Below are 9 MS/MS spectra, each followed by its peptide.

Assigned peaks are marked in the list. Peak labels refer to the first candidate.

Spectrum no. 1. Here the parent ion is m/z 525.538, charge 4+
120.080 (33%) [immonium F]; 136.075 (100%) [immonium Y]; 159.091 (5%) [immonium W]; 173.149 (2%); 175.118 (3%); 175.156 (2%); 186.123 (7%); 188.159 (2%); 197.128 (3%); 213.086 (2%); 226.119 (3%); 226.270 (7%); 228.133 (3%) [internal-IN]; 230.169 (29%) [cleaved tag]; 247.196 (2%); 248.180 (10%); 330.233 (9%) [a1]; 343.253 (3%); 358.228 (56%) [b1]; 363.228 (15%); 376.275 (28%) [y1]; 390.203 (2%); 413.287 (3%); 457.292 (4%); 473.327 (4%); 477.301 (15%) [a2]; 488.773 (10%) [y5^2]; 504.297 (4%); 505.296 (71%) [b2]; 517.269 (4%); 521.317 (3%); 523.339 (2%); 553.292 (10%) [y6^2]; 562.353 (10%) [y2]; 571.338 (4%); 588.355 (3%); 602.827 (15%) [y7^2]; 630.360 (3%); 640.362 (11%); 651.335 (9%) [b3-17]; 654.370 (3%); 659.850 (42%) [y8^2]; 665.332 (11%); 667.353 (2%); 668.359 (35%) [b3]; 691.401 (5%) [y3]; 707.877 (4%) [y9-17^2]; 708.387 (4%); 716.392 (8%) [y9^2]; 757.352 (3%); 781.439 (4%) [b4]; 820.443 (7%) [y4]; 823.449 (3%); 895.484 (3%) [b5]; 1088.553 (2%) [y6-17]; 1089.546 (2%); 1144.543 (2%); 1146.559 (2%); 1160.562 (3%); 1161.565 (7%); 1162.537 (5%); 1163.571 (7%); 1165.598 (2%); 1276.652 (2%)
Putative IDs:
1. [+229.1629]-QFYINVEREEWK[+229.1629] | 99%
Elemental formula: C92[13C]8H149N21[15N]2O26 | Explained intensity: 75%

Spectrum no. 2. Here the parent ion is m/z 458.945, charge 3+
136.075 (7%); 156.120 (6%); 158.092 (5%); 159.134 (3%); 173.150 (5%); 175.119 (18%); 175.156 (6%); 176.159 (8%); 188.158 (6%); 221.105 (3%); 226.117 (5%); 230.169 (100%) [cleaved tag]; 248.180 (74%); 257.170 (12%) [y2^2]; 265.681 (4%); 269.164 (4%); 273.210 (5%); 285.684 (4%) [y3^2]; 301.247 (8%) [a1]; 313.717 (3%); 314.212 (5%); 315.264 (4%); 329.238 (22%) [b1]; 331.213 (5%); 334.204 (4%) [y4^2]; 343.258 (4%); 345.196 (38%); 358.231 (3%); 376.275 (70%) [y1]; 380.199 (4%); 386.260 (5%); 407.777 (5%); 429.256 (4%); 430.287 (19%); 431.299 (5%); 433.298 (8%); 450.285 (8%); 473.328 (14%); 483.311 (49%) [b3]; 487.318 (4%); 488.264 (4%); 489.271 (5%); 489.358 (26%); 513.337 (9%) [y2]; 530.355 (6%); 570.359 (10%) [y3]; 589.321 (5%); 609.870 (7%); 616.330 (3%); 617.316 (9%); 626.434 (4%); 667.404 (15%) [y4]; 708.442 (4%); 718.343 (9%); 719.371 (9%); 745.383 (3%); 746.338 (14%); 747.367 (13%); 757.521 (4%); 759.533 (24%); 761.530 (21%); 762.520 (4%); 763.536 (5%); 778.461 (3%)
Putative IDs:
1. [+229.1629]-VPGPQPGHK[+229.1629] | 98%
Elemental formula: C57[13C]8H105N15[15N]2O15 | Explained intensity: 39%

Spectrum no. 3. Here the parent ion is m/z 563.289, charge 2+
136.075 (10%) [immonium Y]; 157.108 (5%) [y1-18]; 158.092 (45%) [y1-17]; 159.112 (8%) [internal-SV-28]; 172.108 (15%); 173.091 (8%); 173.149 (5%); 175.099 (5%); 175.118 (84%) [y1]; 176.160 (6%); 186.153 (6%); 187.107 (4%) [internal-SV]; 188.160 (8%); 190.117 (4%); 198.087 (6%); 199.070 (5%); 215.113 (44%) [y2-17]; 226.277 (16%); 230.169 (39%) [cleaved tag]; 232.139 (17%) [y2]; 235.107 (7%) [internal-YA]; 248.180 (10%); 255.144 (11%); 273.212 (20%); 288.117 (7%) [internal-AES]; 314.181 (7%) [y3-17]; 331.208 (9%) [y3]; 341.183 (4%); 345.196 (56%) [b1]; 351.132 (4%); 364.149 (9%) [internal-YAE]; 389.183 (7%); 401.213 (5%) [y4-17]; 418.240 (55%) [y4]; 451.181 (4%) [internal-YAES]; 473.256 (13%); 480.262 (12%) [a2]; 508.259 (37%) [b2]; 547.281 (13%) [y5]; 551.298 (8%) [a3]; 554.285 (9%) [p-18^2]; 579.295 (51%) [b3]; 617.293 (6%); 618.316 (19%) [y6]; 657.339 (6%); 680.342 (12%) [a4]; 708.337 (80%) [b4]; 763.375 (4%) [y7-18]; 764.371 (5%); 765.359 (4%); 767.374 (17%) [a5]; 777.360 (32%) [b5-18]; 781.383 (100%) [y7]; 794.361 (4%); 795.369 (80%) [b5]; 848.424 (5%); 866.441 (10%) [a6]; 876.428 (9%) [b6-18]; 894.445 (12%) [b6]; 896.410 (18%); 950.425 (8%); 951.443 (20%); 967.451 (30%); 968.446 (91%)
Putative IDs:
1. [+229.1629]-DYAESVGR | 99%
Elemental formula: C45[13C]4H77N12[15N]O17 | Explained intensity: 73%

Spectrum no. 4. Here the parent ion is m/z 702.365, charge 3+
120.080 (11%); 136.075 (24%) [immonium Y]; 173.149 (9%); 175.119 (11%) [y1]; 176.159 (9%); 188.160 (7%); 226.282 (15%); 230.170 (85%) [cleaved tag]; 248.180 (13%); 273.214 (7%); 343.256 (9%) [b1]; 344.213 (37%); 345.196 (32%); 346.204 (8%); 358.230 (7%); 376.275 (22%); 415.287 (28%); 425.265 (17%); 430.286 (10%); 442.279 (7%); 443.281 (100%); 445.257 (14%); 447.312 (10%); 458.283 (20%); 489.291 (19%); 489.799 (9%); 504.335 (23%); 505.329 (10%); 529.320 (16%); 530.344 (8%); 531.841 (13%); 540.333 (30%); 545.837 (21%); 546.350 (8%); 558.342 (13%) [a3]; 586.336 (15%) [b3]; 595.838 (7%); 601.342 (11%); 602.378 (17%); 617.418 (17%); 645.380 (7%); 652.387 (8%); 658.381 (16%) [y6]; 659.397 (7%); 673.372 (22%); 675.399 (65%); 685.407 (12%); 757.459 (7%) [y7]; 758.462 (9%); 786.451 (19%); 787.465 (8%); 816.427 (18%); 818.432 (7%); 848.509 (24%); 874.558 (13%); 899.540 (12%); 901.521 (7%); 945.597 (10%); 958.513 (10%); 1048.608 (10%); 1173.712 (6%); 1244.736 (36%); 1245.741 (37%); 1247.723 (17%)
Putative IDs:
1. [+229.1629]-IQDNNENYQVGLAELR | 90%
Elemental formula: C87[13C]4H146N25[15N]O31 | Explained intensity: 16%

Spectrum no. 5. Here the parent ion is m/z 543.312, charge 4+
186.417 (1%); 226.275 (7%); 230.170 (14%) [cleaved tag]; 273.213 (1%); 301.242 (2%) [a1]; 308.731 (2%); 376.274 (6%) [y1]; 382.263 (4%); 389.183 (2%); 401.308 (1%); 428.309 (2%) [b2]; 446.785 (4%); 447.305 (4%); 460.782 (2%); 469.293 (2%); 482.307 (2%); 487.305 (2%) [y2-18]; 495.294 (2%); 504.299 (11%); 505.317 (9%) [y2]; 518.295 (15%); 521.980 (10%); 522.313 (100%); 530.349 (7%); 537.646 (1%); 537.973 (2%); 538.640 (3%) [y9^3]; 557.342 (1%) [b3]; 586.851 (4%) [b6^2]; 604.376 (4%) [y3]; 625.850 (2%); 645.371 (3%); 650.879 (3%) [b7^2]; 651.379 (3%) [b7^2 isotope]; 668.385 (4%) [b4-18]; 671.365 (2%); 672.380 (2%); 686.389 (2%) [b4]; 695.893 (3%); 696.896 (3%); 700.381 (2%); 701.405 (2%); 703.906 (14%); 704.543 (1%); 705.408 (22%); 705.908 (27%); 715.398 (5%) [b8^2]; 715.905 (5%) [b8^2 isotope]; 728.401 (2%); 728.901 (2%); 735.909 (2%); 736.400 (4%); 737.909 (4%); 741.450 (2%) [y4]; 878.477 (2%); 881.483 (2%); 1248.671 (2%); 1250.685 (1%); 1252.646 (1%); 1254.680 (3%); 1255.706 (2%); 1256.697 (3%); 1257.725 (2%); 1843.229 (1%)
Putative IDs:
1. [+229.1629]-VVEEEK[+229.1629]QEHVEK[+229.1629] | 90%
Elemental formula: C87[13C]12H163N20[15N]3O30 | Explained intensity: 19%

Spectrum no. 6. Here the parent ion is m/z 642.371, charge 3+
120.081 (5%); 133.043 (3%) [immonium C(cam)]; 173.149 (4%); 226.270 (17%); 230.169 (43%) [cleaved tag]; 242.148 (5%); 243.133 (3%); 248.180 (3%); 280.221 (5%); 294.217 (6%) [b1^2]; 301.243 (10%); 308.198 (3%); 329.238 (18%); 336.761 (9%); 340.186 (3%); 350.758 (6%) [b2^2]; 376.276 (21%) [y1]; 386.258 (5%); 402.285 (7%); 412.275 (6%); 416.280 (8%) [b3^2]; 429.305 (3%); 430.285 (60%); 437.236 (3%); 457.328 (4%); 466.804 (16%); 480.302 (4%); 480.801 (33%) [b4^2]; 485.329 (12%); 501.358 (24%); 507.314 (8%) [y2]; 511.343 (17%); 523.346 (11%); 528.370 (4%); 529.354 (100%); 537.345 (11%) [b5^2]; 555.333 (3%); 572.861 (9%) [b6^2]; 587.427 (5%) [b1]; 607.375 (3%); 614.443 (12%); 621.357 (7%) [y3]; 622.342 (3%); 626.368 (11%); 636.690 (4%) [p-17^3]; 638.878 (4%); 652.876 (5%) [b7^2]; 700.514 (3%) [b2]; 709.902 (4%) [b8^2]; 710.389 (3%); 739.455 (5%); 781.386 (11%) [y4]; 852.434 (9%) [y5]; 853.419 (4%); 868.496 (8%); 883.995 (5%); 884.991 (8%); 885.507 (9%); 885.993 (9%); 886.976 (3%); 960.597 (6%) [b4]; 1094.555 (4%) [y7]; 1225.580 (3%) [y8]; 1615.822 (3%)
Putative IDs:
1. [+229.1629]-K[+229.1629]LMELAC[+57.0215]NMK[+229.1629] | 99%
Elemental formula: C75[13C]12H152N17[15N]3O21S3 | Explained intensity: 31%

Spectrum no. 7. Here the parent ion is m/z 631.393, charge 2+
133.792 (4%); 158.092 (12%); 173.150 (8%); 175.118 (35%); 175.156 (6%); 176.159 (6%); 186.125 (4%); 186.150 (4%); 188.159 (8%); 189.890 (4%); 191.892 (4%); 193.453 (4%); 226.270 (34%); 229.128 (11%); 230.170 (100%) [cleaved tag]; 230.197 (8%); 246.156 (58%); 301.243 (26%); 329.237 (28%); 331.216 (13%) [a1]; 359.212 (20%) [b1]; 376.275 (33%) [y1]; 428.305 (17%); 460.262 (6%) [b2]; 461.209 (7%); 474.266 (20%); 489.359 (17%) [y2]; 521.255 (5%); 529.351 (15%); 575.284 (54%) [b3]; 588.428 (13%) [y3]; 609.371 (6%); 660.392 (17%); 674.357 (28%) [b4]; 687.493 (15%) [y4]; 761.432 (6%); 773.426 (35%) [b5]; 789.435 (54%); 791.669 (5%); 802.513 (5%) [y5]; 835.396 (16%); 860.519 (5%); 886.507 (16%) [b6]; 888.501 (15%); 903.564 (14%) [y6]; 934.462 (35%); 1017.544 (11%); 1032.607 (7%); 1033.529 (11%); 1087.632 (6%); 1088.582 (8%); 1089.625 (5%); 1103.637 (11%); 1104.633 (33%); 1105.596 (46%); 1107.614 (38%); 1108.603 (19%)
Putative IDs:
1. [+229.1629]-ETDVVLK[+229.1629] | 99%
Elemental formula: C51[13C]8H102N10[15N]2O17 | Explained intensity: 35%

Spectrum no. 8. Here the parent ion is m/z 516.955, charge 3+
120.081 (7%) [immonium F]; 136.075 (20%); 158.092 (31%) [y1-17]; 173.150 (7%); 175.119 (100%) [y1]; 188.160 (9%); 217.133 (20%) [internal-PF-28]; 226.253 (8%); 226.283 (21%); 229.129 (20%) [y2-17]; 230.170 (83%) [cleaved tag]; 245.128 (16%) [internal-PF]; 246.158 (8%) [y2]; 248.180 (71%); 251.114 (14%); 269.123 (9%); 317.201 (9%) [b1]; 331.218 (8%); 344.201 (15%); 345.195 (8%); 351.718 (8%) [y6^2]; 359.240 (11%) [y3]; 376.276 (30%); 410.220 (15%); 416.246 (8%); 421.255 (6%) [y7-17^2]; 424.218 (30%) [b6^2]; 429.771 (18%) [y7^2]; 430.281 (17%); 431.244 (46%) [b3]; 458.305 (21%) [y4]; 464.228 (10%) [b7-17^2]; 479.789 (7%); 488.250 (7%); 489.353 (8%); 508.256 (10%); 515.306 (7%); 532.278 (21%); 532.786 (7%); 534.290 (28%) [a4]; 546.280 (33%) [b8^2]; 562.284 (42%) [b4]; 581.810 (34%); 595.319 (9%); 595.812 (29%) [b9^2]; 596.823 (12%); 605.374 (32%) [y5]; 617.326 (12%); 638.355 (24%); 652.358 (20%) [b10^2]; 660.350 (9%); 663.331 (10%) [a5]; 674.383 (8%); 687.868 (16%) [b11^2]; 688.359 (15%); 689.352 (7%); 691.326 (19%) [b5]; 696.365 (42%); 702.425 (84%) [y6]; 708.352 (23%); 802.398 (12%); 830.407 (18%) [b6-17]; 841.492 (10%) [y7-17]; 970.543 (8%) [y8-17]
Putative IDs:
1. [+229.1629]-SGGMERPFVLAR | 99%
Elemental formula: C65[13C]4H114N19[15N]O18S | Explained intensity: 60%

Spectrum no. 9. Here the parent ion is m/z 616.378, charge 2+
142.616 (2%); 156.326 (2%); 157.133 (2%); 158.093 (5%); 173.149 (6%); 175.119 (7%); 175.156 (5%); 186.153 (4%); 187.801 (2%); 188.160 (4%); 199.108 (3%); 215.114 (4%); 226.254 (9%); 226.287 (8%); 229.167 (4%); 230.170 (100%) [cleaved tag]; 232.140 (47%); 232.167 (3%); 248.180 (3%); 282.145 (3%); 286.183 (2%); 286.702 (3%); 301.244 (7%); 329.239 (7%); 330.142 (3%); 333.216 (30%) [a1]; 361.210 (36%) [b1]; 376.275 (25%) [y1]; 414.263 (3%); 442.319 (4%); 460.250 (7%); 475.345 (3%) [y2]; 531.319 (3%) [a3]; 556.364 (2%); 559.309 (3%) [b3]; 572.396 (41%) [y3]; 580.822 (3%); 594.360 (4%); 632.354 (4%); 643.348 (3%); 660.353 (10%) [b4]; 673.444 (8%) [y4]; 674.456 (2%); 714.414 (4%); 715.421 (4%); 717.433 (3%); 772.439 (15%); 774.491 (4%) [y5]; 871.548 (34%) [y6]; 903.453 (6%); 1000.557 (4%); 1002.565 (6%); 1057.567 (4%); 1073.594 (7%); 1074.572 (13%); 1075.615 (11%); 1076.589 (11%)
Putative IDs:
1. [+229.1629]-MPTTPVK[+229.1629] | 99%
Elemental formula: C50[13C]8H100N10[15N]2O14S | Explained intensity: 53%

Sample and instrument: Species sampled: Homo sapiens. Recorded for this sample: strain: SaOS-2; material: osteosarcoma cells; tmt mix: MST4 overexpression and empty vector control, three replicates each. Protein cleavage by trypsin. MS instrument: Orbitrap Fusion | fragmentation: HCD.